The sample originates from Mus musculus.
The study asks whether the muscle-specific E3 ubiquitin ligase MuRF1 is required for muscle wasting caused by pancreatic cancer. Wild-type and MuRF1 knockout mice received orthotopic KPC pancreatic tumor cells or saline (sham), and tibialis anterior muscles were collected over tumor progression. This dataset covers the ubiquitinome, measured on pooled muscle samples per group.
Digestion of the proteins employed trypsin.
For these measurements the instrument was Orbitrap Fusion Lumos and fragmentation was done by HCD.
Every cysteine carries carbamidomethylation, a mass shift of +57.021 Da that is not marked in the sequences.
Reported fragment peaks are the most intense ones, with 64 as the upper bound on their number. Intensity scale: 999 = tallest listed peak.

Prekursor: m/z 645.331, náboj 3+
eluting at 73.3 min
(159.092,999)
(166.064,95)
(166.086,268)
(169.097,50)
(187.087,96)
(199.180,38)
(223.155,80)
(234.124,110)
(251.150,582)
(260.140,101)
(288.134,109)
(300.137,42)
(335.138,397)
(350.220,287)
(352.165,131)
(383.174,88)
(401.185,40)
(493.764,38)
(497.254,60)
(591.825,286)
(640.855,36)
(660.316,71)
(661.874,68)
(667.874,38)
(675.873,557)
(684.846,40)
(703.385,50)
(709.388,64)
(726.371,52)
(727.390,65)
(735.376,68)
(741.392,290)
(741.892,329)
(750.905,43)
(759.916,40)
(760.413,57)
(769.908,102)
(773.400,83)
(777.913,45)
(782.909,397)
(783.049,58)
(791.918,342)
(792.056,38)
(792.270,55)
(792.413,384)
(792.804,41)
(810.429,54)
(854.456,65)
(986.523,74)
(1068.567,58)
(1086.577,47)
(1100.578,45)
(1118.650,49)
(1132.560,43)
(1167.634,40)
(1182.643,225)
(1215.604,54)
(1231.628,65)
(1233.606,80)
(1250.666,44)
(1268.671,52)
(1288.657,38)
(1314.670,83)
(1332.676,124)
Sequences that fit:
#1 LHVM[Oxidation]YIGRPVPAMTWF, 99%
Formula: C92H136N22O20S2
Calculated monoisotopic mass: 1932.9743 Da
Source protein: Titin (Ttn, A2ASS6)
Cleavage: one end was not made by the enzyme
Order not fixed by the main ion series: L1-H2, G7-R8, P9-V10, P11-A12
Labelled peaks: 166.086 = y(1), 352.165 = y(2), 251.150 = b(2), 350.220 = b(3), 497.254 = b(4), 660.316 = b(5), 773.400 = b(6), 986.523 = b(8), 493.764 = b(8)++, 1182.643 = b(10), 591.825 = b(10)++, 675.873 = b(12)++, 741.392 = b(13)++, 791.918 = b(14)++, 1118.650 = b(10)-CH4SO, 782.909 = b(14)-H2O++, 223.155 = a(2), 169.097 = int(PA), 260.140 = int(TW-CO), 288.134 = int(TW), 300.137 = int(PAM), 401.185 = int(PAMT), 159.092 = imm. W, 741.892 = b(13)++ 13C, 792.413 = b(14)++ 13C